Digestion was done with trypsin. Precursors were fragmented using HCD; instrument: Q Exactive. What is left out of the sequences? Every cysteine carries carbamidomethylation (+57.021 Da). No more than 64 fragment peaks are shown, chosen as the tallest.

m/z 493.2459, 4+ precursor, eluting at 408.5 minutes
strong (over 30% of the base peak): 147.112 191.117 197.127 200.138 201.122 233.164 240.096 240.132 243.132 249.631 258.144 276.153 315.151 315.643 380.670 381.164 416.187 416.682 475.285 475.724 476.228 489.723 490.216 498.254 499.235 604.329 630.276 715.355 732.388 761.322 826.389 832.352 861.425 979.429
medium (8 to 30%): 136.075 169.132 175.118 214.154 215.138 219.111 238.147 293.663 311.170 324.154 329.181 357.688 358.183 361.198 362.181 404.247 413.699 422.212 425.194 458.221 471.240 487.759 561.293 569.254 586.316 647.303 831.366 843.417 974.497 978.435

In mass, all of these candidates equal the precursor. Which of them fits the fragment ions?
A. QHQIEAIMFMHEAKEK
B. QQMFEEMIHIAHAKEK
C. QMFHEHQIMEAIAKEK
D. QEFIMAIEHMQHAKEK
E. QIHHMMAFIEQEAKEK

The peptide is QIHHMMAFIEQEAKEK (E). The number of matched b and y ions is 7 for A, 6 for B, 6 for C, 6 for D and 15 for E.

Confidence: very strong
Assignments: 147.112 is y1, 191.117 is internal AF-28, 200.138 is internal AK, 214.154 is a2, 215.138 is internal IE-28, 219.111 is internal AF, 238.147 is y4^2+, 243.132 is internal IE, 249.631 is b4-18^2+, 258.144 is y2-18, 276.153 is y2, 293.663 is y5-18^2+, 311.170 is internal EAK-18, 315.151 is b5-18^2+, 315.643 is b5-17^2+, 324.154 is b5^2+, 329.181 is internal EAK, 357.688 is y6-18^2+, 358.183 is y6-17^2+, 361.198 is b3-18, 362.181 is b3-17, 380.670 is b6-18^2+, 381.164 is b6-17^2+, 404.247 is y3, 416.187 is b7-18^2+, 416.682 is b7-17^2+, 422.212 is y7-18^2+, 425.194 is b7^2+, 458.221 is internal EAKE, 475.285 is y4, 487.759 is y8^2+, 489.723 is b8-18^2+, 490.216 is b8-17^2+, 498.254 is b4-18, 499.235 is b12^3+, 561.293 is y9^2+, 586.316 is y5-18, 604.329 is y5, 630.276 is b5-17, 647.303 is b5, 715.355 is y6-17, 732.388 is y6, 761.322 is b6-17, 831.366 is b7-18, 832.352 is b7-17, 843.417 is y7-18, 861.425 is y7, 974.497 is y8, 978.435 is b8-18, 979.429 is b8-17